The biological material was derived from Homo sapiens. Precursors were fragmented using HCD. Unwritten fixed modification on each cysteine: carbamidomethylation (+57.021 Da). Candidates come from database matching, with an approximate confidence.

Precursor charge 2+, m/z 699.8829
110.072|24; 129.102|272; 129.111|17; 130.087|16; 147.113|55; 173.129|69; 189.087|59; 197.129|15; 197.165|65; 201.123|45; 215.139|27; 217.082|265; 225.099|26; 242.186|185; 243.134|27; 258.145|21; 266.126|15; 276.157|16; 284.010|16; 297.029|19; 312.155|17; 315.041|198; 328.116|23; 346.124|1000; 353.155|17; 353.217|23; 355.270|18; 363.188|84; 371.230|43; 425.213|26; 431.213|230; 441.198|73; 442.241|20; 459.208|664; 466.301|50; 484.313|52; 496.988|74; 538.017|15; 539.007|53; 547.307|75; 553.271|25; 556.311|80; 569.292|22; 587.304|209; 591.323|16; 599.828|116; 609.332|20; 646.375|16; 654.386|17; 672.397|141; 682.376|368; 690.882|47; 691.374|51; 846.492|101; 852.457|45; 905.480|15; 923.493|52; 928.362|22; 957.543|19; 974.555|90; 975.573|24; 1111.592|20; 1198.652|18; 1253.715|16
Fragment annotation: 147.113 = y(1), 276.157 = y(2), 363.188 = y(3), 547.307 = y(5), 646.375 = y(6), 846.492 = y(8), 974.555 = y(9), 1111.592 = y(10), 556.311 = y(10)^2, 1198.652 = y(11), 599.828 = y(11)^2, 201.123 = b(2), 425.213 = b(4), 553.271 = b(5), 852.457 = b(8), 923.493 = b(9), 129.102 = y(1)-18, 130.087 = y(1)-17, 258.145 = y(2)-18, 371.230 = y(7)-18^2, 905.480 = b(9)-18, 173.129 = a(2), 690.882 = prec-18^2, 691.374 = prec-17^2, 353.155 = internal SHQ, 110.072 = imm. H
Candidate sequences: {"SLSHQSLVALSEK": "99%"}
Mods: none | Formula: C60H103N17O21 | Explained intensity: 26% | Protein match: HAUS augmin-like complex subunit 1 (HAUS1, Q96CS2) | Location: 211-223 | Species: Homo sapiens